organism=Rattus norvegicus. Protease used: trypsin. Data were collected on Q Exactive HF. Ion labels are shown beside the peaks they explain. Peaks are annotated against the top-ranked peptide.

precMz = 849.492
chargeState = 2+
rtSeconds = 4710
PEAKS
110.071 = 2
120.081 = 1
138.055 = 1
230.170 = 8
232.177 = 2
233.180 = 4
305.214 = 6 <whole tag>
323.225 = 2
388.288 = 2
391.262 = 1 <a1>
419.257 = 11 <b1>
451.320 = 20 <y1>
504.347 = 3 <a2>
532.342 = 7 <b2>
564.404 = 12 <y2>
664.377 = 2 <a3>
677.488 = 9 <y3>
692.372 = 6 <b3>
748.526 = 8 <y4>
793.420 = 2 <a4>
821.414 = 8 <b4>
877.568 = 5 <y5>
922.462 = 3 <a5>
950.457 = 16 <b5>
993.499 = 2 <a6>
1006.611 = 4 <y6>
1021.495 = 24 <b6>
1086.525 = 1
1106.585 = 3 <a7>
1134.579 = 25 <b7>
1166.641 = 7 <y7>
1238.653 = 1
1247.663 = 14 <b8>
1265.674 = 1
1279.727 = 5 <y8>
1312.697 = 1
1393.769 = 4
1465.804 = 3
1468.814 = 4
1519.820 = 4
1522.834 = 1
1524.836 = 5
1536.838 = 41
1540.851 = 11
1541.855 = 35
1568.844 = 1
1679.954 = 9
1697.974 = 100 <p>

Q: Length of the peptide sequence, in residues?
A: 9 amino acid residues.

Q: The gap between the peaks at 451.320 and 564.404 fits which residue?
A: Observed 113.084, residue mass 113.084, matched to leucine or isoleucine (L/I).

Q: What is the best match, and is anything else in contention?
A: {"[TMTpro]-NLC[Carbamidomethyl]EEALLK[TMTpro]": "99%"}

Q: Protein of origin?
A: Armadillo repeat-containing protein 1 (Armc1, A0A9K3Y717), residues 159 to 167.